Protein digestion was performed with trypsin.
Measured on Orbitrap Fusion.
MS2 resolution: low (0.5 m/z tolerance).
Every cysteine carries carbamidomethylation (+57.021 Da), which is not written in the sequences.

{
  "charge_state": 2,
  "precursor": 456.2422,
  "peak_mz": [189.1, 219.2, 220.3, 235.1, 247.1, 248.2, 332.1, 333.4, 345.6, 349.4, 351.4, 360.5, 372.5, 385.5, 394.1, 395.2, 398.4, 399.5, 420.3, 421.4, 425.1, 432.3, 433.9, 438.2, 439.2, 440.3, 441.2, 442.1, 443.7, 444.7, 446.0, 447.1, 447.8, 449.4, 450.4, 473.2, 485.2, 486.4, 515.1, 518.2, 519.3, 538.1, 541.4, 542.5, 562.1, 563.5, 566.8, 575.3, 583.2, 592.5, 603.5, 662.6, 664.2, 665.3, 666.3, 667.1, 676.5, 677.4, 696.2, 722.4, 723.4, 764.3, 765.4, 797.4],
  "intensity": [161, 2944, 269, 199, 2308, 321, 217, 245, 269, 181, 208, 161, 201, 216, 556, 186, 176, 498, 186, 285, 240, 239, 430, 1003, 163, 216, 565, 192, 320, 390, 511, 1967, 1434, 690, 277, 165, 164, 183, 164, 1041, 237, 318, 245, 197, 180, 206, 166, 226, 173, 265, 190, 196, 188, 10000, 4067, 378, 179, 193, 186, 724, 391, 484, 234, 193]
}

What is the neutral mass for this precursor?
The m/z less the proton mass (1.00728), all multiplied by 2, is 910.470 Da.

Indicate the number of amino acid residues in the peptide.
7 residues long.

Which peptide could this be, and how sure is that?
FVFWQGK
Assignment confidence: 98%
Alternative assignments: n/a

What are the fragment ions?
332.1 = y3, 518.2 = y4, 665.3 = y5, 764.3 = y6, 247.1 = b2, 394.1 = b3, 219.2 = a2, 447.1 = precursor-H2O++, 395.2 = b3 iso1, 519.3 = y4 iso1, 666.3 = y5 iso1

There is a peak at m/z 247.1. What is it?
At m/z 247.1 the ion is b2, which denotes the first 2 residues (FV), charge 1+.

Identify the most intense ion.
The peak at m/z 665.3 is assigned to y5, which represents the last 5 residues (FWQGK), charge 1+.